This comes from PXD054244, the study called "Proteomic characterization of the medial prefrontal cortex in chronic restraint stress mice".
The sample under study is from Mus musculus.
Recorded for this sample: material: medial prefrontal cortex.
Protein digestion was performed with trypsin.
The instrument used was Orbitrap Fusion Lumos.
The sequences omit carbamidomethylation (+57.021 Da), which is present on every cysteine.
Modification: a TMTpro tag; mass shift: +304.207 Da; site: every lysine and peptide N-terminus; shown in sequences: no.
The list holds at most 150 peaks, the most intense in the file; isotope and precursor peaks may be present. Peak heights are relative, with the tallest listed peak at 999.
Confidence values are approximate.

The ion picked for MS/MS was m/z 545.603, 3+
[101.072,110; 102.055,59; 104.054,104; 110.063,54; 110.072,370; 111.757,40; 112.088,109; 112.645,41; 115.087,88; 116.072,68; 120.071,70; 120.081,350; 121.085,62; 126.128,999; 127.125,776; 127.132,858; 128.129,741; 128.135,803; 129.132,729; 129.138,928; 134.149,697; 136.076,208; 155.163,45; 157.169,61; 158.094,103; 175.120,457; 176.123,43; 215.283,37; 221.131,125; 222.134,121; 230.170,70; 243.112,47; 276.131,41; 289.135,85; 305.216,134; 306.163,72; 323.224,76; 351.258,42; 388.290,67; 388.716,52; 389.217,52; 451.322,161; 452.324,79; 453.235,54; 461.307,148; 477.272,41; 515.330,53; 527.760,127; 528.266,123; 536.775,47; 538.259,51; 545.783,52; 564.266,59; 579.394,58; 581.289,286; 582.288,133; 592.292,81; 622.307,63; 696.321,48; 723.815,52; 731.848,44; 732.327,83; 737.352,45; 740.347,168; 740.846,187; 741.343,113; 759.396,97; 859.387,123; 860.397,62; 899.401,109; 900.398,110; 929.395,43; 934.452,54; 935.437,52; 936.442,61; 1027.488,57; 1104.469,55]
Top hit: AREDYDQFMR
Reliability: 99%
Molecular formula: C64[13C]7H108N18[15N]2O22S | Calculated monoisotopic mass: 1633.7843 Da | Cleavages seen: 6 of 9 | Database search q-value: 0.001 | From protein: Prickle-like protein 2 (Prickle2, Q80Y24) | Position in protein: 720-729 | Protein's organism: Mus musculus | Precursor neutral mass: 1633.787 Da | Order taken from the database: A1-D4
Assigned peaks: 101.072 (imm(Q)) | 102.055 (imm(E)) | 104.054 (imm(M)) | 112.088 (imm(R-17)) | 120.081 (imm(F)) | 121.085 (imm(F) iso1) | 126.128 (tag reporter) | 127.125 (tag reporter) | 127.132 (tag reporter) | 128.129 (tag reporter) | 128.135 (tag reporter) | 129.132 (tag reporter) | 129.138 (tag reporter) | 134.149 (tag reporter) | 136.076 (imm(Y)) | 158.094 (y1-17) | 175.120 (y1) | 176.123 (y1 iso1) | 289.135 (y2-17) | 305.216 (tag ion) | 306.163 (y2) | 388.716 (b4(2+)) | 389.217 (b4(2+) iso1) | 453.235 (y3) | 515.330 (b2-17) | 527.760 (b6(2+)) | 528.266 (b6(2+) iso1) | 564.266 (y4-17) | 581.289 (y4) | 582.288 (y4 iso1) | 696.321 (y5) | 759.396 (b4-17) | 859.387 (y6) | 860.397 (y6 iso1)